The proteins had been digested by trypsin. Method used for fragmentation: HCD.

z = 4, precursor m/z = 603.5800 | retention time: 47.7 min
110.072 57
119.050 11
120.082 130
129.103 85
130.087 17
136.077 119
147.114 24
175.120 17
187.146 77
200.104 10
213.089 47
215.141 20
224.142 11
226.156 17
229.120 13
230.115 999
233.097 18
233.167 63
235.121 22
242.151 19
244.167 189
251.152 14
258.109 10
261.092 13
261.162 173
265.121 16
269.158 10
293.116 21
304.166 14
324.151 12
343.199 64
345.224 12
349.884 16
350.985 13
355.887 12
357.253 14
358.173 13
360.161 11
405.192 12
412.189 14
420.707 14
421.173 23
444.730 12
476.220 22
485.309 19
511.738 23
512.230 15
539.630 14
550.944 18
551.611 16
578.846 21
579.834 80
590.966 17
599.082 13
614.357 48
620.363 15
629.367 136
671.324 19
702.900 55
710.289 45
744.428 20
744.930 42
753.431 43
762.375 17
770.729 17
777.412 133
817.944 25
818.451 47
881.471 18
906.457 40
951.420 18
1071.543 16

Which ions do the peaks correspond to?
147.114,y1
244.167,y2
357.253,y3
485.309,y4
614.357,y5
777.412,y6
906.457,y7
215.141,b2
579.834,b10^2
629.367,b11^2
702.900,b12^2
753.431,b13^2
817.944,b14^2
129.103,y1-H2O
130.087,y1-NH3
226.156,y2-H2O
444.730,y7-H2O^2
620.363,b11-H2O^2
744.428,b13-H2O^2
187.146,a2
599.082,precursor-H2O^4
421.173,int(YEQ)
120.082,Imm-F
136.077,Imm-Y
818.451,b14^2 isotope

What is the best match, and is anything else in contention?
#1 TLKKKLEEGMVFTEYEQIPK, firm

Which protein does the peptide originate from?
Tyrosine-protein phosphatase non-receptor type 14 (PTPN14, Q15678), residues 899 to 918.

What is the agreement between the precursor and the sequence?
Using the theoretical m/z of 603.5777, one obtains an error of +3.8 ppm.